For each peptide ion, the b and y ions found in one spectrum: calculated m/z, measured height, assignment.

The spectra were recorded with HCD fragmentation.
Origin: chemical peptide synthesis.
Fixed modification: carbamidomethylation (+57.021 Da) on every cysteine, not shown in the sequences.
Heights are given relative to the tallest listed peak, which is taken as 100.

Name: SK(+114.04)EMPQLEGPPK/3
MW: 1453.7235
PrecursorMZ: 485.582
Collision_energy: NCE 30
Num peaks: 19
147.113 23 y1
171.113 3 y3++
244.166 18 y2
295.634 3 b4++
320.687 3 y6++
330.177 15 b2
341.218 46 y3
344.160 4 b5++
398.240 88 y4
408.189 4 b6++
433.243 40 y8++
459.220 41 b3
527.282 78 y5
590.260 100 b4
640.366 95 y6
687.313 18 b5
768.425 17 y7
815.372 45 b6
865.478 25 y8

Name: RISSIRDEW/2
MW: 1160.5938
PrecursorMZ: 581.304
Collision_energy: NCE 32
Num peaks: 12
205.097 33 y1
270.192 5 b2
357.224 28 b3
414.738 100 b7++
444.257 10 b4
479.259 60 b8++
557.341 23 b5
605.268 3 y4
718.352 4 y5
805.384 8 y6
892.416 41 y7
1005.500 32 y8

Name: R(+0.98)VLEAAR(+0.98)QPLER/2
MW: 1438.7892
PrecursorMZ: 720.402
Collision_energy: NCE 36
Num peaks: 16
175.119 29 y1
257.161 32 b2
304.162 8 y2
370.245 8 b3
400.225 2 y6++
417.246 5 y3
499.287 5 b4
514.298 100 y4
642.357 58 y5
799.442 22 y6
870.479 36 y7
941.516 51 y8
1070.559 29 y9
1183.643 25 y10
1265.685 4 b11
1282.711 3 y11